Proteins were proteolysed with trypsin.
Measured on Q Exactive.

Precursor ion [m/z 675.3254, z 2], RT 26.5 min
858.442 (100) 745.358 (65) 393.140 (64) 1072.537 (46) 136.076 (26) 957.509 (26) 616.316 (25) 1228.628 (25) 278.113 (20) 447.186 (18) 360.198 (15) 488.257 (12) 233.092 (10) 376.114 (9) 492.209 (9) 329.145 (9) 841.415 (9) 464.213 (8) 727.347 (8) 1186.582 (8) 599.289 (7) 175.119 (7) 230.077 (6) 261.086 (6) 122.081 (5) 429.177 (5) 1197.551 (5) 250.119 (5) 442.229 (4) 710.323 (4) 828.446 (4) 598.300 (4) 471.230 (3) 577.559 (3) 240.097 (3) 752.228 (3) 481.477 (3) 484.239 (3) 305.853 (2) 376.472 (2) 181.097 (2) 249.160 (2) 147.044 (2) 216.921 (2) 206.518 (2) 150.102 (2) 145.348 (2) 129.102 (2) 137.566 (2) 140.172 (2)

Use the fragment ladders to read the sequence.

Precursor m/z = 675.3254, charge = 2+, neutral mass = 1348.636 Da.

y ions, from the C-terminus, starting at water plus a proton (19.018):
y1 175.119: +156.101 = R
y3 360.198: +185.079 = a mass that would fit A + N, or G + Q
y4 488.257: +128.059 = Q
y5 616.316: +128.059 = Q
y6 745.358: +129.042 = E
y7 858.442: +113.084 = L/I
y8 957.509: +99.067 = V
y9 1072.537: +115.028 = D
y10 1186.582: +114.045 = N
Gap from the last y ion to MH+: 163.06 = Y

From the N-terminus, the b series, with one proton (1.007) as its origin:
b2 278.113: +277.106 = a mass that would fit N + Y
b3 393.140: +115.027 = D
b4 492.209: +99.069 = V

Reading, N- to C-terminus: YNDVLEQQ[185.079 Da]R (unresolved stretches are given as masses). L stands for leucine or isoleucine, which have the same mass.

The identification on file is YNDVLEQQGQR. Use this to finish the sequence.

- GQ: calculated 185.080, observed 185.079
The peptide's calculated mass is 1348.637 Da.

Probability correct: 99%
Identified fragments: y1 175.119, y3 360.198, y4 488.257, y5 616.316, y6 745.358, y7 858.442, y8 957.509, y9 1072.537, y10 1186.582, b2 278.113, b3 393.140, b4 492.209, y4-NH3 471.230, y5-NH3 599.289, y6-H2O 727.347, y7-NH3 841.415, b2-NH3 261.086, b3-NH3 376.114, a2 250.119, a4 464.213, int. ND 230.077, int. NDV 329.145, int. NDVL 442.229, imm(Y) 136.076